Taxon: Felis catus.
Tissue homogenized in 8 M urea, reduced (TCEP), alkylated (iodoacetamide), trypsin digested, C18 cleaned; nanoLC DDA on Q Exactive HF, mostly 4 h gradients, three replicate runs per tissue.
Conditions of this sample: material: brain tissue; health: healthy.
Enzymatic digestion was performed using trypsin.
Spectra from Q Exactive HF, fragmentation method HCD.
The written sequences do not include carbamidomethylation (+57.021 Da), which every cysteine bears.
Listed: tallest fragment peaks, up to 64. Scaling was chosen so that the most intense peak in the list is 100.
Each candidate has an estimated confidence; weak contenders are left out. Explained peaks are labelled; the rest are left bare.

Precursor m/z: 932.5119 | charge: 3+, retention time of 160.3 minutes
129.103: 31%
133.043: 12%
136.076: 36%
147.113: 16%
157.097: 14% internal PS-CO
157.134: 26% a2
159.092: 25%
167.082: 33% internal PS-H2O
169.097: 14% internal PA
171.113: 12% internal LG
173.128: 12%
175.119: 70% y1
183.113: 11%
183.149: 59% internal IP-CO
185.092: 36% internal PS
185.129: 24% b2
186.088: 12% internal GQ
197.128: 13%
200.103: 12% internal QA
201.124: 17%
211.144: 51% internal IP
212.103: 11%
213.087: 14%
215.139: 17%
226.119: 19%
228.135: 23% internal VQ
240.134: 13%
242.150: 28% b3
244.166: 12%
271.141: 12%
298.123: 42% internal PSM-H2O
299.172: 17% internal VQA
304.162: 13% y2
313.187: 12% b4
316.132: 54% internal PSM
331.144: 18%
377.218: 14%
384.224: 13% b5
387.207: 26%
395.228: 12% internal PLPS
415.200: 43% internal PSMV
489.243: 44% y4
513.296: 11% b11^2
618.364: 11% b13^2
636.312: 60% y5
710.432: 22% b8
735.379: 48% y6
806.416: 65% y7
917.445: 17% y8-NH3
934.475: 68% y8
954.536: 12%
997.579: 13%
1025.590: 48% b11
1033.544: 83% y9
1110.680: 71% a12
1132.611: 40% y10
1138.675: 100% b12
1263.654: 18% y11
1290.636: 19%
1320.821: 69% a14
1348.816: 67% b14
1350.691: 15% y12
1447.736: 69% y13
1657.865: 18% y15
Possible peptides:
1. ALGAALGRPAFIPLPSMVVQAVFGQER [confident, 99%]
Precursor mass error: -6.3 ppm; Share of listed intensity explained: 81%; Source protein: Short chain dehydrogenase/reductase family 39U member 1 (SDR39U1, A0ABI7Y8B1); Position in protein: 232-258; Neutral mass: 2794.514 Da; Stretches of unproven order: A1-L2, L6-R8, P9-F11, G24-Q25